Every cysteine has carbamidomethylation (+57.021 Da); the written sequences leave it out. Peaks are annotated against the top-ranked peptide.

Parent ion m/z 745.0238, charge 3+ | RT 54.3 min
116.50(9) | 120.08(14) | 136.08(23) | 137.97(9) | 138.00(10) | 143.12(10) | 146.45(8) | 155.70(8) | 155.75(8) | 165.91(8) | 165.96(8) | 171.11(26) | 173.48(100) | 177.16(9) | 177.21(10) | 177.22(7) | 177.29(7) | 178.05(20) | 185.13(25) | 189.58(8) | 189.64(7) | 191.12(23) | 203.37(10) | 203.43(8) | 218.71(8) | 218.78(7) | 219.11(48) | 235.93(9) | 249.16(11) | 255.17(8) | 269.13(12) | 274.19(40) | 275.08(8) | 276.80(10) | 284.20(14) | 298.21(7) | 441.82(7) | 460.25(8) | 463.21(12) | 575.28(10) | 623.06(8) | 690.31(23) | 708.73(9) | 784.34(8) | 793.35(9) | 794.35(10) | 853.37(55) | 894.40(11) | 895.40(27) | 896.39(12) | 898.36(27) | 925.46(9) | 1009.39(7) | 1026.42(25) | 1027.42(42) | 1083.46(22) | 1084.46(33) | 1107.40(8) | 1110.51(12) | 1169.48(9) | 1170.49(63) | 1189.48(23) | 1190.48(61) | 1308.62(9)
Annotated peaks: 274.19: y2 +VR, 460.25: y4 +AD, 575.28: y5 +D, 690.31: y6 +D, 853.37: y7 +Y, 1110.51: y10 +GTV, 1308.62: y12 +PT, 171.11: b2 +AV, 284.20: b3 +I, 925.46: b9, 143.12: a2, 269.13: internal NPG, 136.08: imm. Y
Call: AVIVCNPGNPTGTVYDDADVR [very likely]
PTMs: only the fixed ones
Formula: C94H149N27O34S
Precursor error: +0.7 ppm
Explained intensity: 22%
Bond coverage: 9 of 20
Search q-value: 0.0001
From protein: Aminotransferase (DVU_0392, Q72F23)
Position in protein: 168-188
Organism: Nitratidesulfovibrio vulgaris

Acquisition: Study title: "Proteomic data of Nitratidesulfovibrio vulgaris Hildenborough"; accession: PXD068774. This sample is of Nitratidesulfovibrio vulgaris str. Hildenborough origin. The study examines how the sulfonamide antibiotic sulfamethoxazole (SMX) affects the physiology and proteome of the sulfate-reducing bacterium Nitratidesulfovibrio vulgaris Hildenborough, which transforms SMX anaerobically. Triplicate cultures grown on hydrogen plus acetate with sulfate, with or without 100 µM SMX, and SMX cultures grown with lactate and sulfate were harvested in stationary phase for label-free shotgun proteomics. Experimental condition: strain: Hildenborough DSM 644; material: whole cell pellet; treatment: no sulfamethoxazole; dose: 0 µM; medium: hydrogen, acetate, sulfate; time: day 31, late stationary phase; extract: tryptic digest of crude extract. Proteins were cut into peptides with trypsin. Fragmentation: HCD; instrument: Orbitrap Fusion.